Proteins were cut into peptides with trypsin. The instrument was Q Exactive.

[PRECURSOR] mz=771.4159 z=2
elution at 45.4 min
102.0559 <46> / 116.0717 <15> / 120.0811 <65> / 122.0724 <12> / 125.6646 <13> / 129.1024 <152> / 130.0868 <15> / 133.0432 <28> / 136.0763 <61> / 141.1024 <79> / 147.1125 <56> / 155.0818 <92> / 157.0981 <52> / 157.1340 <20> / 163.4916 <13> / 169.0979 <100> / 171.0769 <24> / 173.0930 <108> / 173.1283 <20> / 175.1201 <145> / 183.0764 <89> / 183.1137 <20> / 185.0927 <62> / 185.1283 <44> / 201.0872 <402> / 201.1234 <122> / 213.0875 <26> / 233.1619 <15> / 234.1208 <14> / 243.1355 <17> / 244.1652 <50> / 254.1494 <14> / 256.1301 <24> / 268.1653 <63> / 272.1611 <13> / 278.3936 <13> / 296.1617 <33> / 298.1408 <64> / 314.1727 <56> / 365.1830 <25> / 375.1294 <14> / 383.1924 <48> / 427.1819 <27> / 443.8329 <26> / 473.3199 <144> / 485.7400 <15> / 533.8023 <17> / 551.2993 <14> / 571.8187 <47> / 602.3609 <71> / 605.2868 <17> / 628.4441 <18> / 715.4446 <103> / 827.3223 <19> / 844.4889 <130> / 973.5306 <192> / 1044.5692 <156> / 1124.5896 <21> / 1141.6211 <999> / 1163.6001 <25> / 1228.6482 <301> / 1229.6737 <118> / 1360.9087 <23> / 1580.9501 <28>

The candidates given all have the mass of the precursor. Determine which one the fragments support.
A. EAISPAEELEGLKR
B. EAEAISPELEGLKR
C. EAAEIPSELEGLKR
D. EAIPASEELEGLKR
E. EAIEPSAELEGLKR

A
How many b and y ions does each candidate match? 11 for A, 6 for B, 6 for C, 9 for D and 8 for E.

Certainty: 0.99
Peak assignments:
| m/z | ion |
|---|---|
| 102.0559 | a1 |
| 141.1024 | internal PA-28 |
| 157.0981 | internal SP-28 |
| 157.1340 | internal AI-28 |
| 169.0979 | internal PA |
| 173.0930 | a2 |
| 173.1283 | internal IS-28 |
| 175.1201 | y1 |
| 183.0764 | b2-18 |
| 183.1137 | internal IS-18 |
| 185.0927 | internal SP |
| 185.1283 | internal AI |
| 201.0872 | b2 |
| 201.1234 | internal IS |
| 243.1355 | internal EL |
| 254.1494 | internal AIS-18 |
| 256.1301 | internal SPA |
| 272.1611 | internal AIS |
| 296.1617 | b3-18 |
| 298.1408 | internal PAE |
| 314.1727 | b3 |
| 383.1924 | b4-18 |
| 427.1819 | internal PAEE |
| 473.3199 | y4 |
| 602.3609 | y5 |
| 715.4446 | y6 |
| 844.4889 | y7 |
| 973.5306 | y8 |
| 1044.5692 | y9 |
| 1124.5896 | y10-17 |
| 1141.6211 | y10 |
| 1228.6482 | y11 |